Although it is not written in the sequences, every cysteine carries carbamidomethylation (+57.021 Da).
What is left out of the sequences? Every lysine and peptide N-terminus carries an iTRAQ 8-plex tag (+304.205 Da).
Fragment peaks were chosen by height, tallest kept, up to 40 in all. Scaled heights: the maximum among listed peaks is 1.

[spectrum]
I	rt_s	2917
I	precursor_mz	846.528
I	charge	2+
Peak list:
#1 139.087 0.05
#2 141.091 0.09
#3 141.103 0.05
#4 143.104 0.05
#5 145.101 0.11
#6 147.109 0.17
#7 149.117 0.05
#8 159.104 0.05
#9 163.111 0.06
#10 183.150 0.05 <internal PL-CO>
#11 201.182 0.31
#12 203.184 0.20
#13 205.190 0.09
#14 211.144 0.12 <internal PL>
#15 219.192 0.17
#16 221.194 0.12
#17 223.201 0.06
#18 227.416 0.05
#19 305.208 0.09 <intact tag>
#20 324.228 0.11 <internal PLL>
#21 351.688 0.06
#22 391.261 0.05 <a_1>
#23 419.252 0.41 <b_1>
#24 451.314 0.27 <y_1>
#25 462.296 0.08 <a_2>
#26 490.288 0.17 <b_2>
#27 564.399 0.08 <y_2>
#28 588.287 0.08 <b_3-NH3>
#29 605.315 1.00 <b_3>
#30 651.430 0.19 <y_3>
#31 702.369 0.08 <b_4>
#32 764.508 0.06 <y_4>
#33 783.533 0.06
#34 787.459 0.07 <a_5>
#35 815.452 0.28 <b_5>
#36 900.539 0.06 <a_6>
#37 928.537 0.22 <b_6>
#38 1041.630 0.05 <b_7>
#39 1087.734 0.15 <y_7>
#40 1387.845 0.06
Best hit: NADPLLISLK [high]
Modifications: only the fixed ones | Molecular formula: C63[13C]14H134N18[15N]2O21 | Theoretical neutral mass: 1691.0443 Da | Observed mass: 1691.041 Da | Stretches of unproven order: none

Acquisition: The sample was obtained from Capra hircus. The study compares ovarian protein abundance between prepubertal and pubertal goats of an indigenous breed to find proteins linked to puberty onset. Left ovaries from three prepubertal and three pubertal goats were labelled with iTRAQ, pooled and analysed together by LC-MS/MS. The digesting enzyme was trypsin. Mass spectrometer: Q Exactive HF.